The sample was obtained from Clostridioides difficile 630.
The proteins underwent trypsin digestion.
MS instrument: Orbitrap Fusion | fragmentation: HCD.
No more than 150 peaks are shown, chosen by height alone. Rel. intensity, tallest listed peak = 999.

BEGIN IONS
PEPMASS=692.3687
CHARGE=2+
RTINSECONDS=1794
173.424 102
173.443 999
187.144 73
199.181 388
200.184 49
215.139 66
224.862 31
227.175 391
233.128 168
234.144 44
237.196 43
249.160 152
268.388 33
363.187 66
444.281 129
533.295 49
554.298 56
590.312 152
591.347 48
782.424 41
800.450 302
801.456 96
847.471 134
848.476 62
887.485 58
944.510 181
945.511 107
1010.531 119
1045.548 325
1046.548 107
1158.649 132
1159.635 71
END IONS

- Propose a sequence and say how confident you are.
  YIPYGAQFPISK
Confidence: 99%

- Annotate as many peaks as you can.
  - y2, 234.144
- a2, 249.160
- y4, 444.281
- y10 2+, 554.298
- y5, 591.347
- y8, 847.471
- y8 M+1, 848.476
- y9, 1010.531
Probably co-isolated: ILITGSPIGGISEK, 2+, precursor 692.91. Ions: b2 227.175, y3 363.187, y5 533.295, y6 590.312, y8 800.450, y9 887.485, y10 944.510, y11 1045.548